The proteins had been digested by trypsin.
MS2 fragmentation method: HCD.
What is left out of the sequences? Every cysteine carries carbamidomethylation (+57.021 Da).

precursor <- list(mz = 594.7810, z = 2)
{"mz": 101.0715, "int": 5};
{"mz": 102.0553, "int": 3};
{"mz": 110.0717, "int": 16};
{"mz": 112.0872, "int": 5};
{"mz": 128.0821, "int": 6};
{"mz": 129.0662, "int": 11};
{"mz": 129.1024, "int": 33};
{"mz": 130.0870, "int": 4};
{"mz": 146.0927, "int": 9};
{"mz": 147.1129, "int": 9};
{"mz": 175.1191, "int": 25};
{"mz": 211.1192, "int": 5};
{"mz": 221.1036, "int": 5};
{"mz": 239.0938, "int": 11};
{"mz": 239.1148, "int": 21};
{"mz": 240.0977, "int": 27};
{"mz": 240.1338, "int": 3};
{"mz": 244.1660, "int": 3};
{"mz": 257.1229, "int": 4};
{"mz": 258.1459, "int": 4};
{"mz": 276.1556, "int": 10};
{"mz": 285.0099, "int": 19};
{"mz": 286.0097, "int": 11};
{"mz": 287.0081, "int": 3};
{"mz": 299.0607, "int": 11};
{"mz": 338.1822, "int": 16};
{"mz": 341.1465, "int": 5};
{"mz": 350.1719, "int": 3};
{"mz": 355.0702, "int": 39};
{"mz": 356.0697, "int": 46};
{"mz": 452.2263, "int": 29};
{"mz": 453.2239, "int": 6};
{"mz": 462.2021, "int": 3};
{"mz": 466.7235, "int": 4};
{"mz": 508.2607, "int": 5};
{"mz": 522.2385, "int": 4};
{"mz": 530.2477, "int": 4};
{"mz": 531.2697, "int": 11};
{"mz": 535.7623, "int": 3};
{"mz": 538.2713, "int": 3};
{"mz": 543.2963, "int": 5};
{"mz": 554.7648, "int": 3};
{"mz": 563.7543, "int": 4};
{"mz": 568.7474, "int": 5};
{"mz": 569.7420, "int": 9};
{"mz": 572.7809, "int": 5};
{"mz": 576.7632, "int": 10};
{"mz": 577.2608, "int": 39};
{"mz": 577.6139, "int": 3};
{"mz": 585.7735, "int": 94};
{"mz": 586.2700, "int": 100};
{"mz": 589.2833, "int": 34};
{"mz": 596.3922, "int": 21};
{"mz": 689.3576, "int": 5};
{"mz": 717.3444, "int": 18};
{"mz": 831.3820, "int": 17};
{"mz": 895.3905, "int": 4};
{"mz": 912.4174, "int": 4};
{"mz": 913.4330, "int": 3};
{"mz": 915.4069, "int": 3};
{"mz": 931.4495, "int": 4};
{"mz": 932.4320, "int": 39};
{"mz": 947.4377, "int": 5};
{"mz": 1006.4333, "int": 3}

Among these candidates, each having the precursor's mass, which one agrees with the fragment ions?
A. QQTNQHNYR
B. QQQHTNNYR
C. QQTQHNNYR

Best fit: A

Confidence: secure, 99%
Fragment ions: 101.0715 is a1; 110.0717 is immonium H; 112.0872 is immonium R-NH3; 175.1191 is y1; 239.1148 is b2-H2O; 240.0977 is b2-NH3; 257.1229 is b2; 338.1822 is y2; 341.1465 is b3-NH3; 452.2263 is y3; 466.7235 is y7++; 522.2385 is y8-NH3++; 585.7735 is precursor-H2O++; 586.2700 is precursor-NH3++; 589.2833 is y4; 717.3444 is y5; 831.3820 is y6; 915.4069 is y7-NH3; 932.4320 is y7